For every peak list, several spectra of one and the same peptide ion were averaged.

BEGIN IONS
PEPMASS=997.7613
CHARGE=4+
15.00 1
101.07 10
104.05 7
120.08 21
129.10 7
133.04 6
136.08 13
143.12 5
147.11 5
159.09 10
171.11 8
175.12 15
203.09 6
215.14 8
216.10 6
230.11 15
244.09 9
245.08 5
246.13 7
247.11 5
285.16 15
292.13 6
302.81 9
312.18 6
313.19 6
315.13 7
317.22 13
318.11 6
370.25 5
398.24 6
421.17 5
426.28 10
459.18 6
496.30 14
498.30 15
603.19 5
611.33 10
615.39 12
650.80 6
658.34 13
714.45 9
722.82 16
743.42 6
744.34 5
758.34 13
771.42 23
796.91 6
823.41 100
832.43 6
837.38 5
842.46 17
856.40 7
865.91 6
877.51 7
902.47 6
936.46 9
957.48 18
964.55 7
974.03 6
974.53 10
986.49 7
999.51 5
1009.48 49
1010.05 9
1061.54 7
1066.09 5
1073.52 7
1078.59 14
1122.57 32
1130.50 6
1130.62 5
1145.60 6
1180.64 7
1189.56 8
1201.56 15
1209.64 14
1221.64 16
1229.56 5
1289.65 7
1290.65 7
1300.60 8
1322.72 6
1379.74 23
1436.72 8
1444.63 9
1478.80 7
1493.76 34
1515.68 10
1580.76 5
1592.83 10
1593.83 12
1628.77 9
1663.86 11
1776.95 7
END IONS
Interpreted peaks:
ion	m/z
y1	175.12
y2	312.18
y4	496.30
y5	611.33
y7	823.41
y8	1009.48
y9	1122.57
y10	1221.64
y12	1436.72
y13	1493.76
y14	1592.83
y14^2	796.91
y15	1663.86
y15^2	832.43
y16	1776.95
y18^2	974.03
y20^2	1066.09
y22^2	1180.64
b4	498.30
b5	658.34
b6	771.42
b7	842.46
b8	957.48
b10	1201.56
b12	1444.63
b12^2	722.82
b13	1515.68
b13^2	758.34
b14	1628.77
b15-18^2	856.40
a6	743.42
int(AV-28)	143.12
int(AV)	171.11
int(LT)	215.14
int(SQ)	216.10
int(TQ)	230.11
int(QD)	244.09
int(DE)	245.08
int(QLA)	313.19
int(QDA)	315.13
Imm-Q	101.07
Imm-C(cam)	133.04
Imm-W	159.09
y18^2 M+1	974.53
y14 M+1	1593.83
Assignment: ERVLC[+57.0215]IADDEQDALTQLAAVLAVGSQVLWPDDALHR
Estimated confidence: firm
Other contenders: nothing close
PTMs: carbamidomethylation on C5 | Backbone bonds with an ion: 24 of 35 | Protein's organism: Escherichia coli

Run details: The sample was obtained from Escherichia coli. Fragmentation mode: HCD.